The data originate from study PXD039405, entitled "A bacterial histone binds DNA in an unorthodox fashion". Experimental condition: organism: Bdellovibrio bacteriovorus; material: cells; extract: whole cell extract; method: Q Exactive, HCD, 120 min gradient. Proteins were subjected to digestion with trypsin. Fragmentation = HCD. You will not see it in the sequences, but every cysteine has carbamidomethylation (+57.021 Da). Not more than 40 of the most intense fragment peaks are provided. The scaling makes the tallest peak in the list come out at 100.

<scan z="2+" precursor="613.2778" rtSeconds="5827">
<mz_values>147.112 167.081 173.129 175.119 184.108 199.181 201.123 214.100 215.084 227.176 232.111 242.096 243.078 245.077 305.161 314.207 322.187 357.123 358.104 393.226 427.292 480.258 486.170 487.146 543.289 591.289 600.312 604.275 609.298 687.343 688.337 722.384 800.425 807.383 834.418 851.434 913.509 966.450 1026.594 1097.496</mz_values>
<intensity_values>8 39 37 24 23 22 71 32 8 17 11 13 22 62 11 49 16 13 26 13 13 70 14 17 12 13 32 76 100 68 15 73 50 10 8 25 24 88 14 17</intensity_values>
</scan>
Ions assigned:
mz,ion
175.12,y1
322.19,y2
393.23,y3
480.26,y4
609.30,y5
722.38,y6
851.43,y7
966.45,y8
1097.50,y9
305.16,y2-17
591.29,y5-18
242.10,b2-18
243.08,b2-17
357.12,b3-18
358.10,b3-17
486.17,b4-18
487.15,b4-17
232.11,a2
604.28,parent-18^2
245.08,int(DE)
Assignment: QMDELESAFR [0.99]
Modified residues: none; Calculated mass: 1224.5445 Da; Matched intensity: 56%; Bonds covered: 9 of 9; Source protein: Acetyl-CoA carboxylase biotin carboxylase subunit (B9G79_00425, A0A1Z3N3U8); Neutral mass: 1224.541 Da; Stretches of unproven order: none
Likely also present: SILLLSGPNAGGK, charge 2, m/z 613.86; its peaks: y1 147.11, b2 201.12, b3 314.21, b4 427.29, y6 543.29, y7 600.31, y8 687.34, y9 800.43, y10 913.51, y11 1026.59